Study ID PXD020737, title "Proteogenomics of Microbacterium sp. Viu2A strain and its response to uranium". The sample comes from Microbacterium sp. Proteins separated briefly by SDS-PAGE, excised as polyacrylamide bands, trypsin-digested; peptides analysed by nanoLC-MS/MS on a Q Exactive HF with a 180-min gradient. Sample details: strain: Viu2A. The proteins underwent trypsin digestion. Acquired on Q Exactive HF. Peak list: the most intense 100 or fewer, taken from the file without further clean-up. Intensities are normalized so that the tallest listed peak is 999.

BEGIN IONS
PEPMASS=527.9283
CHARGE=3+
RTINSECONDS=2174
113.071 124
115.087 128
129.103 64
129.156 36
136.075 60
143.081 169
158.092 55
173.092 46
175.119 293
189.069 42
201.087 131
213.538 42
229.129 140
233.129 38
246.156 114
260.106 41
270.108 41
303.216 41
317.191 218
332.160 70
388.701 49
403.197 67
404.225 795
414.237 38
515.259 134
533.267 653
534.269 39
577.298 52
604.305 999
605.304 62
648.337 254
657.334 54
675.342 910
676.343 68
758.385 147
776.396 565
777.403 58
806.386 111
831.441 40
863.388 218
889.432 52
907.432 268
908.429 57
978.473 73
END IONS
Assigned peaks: 175.119 y1, 246.156 y2, 317.191 y3, 404.225 y4, 533.267 y5, 604.305 y6, 675.342 y7, 806.386 y8, 414.237 b4, 577.298 b5, 648.337 b6, 776.396 b8, 388.701 b8^2, 907.432 b9, 978.473 b10, 158.092 y1-NH3, 229.129 y2-NH3, 515.259 y5-H2O, 657.334 y7-H2O, 758.385 b8-H2O, 889.432 b9-H2O, 115.087 internal AA-CO, 143.081 internal AA, 173.092 internal AE-CO, 189.069 internal GM, 201.087 internal AE, 260.106 internal AGM, 332.160 internal PYA, 403.197 internal PYAA, 136.075 imm Y, 534.269 y5 isotope, 605.304 y6 isotope, 676.343 y7 isotope, 777.403 b8 isotope, 908.429 b9 isotope
Shortlist:
#1 KSTPYAAGMAAESAAR | 0.99
Modifications: none; Elemental formula: C66H108N20O23S; Mass error: +0.9 ppm; Matched intensity: 92%; Bonds covered: 11 of 15; Residues the ladder does not order: K1-P4, A7-G8